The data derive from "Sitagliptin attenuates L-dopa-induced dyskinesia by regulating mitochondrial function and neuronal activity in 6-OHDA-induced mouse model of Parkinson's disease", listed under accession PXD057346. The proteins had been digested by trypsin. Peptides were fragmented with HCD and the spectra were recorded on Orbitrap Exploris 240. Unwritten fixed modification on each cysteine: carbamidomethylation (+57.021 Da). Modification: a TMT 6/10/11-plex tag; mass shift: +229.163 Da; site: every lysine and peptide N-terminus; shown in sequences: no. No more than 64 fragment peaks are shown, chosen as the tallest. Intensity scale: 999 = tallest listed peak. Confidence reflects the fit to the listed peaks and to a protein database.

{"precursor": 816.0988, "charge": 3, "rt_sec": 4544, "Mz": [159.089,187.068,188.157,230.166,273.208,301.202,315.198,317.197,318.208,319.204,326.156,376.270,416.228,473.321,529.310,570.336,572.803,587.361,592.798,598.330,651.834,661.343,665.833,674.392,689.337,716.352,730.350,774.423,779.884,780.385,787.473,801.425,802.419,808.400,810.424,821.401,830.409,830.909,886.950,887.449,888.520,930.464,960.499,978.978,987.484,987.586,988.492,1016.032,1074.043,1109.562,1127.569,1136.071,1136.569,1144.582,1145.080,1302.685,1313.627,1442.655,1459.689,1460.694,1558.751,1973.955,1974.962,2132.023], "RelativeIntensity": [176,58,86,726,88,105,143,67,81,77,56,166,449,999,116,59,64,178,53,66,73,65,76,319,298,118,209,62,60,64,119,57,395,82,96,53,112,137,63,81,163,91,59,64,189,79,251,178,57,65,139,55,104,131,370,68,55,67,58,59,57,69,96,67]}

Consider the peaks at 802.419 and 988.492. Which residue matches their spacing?
Gap: 186.073 | Match: tryptophan (W) | Residue mass: 186.079

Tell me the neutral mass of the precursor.
The value is 2445.275 Da, the product of (m/z − 1.00728) and 3.

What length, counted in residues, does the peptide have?
Residue count: 17.

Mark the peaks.
376.270: y1 | 473.321: y2 | 587.361: y3 | 674.392: y4 | 787.473: y5 | 888.520: y6 | 987.586: y7 | 1302.685: y10 | 1016.032: y15++ | 301.202: b1 | 416.228: b2 | 529.310: b3 | 689.337: b4 | 802.419: b5 | 988.492: b6 | 572.803: b7++ | 665.833: b9++ | 1459.689: b10 | 730.350: b10++ | 1558.751: b11 | 779.884: b11++ | 830.409: b12++ | 886.950: b13++ | 930.464: b14++ | 1973.955: b15 | 987.484: b15++ | 570.336: y3-NH3 | 1127.569: b7-NH3 | 592.798: b8-NH3++ | 1313.627: b9-NH3 | 821.401: b12-H2O++ | 978.978: b15-NH3++ | 273.208: a1 | 661.343: a4 | 774.423: a5 | 960.499: a6 | 810.424: precursor-NH3+++ | 187.068: internal GE | 159.089: W immonium | 230.166: intact tag | 780.385: b11++ M+1 | 830.909: b12++ M+1 | 887.449: b13++ M+1 | 1460.694: b10 M+1 | 1974.962: b15 M+1

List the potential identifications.
ADLCLWRGEEVTLSNPK
How sure: firm

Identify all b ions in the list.
b1, b2, b3, b4, b5, b6, b7, b9, b10, b11, b12, b13, b14 and b15.

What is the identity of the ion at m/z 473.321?
The ion observed at m/z 473.321 is y2. It represents the last 2 residues (PK), charge 1+.

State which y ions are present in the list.
y1, y2, y3, y4, y5, y6, y7, y10 and y15.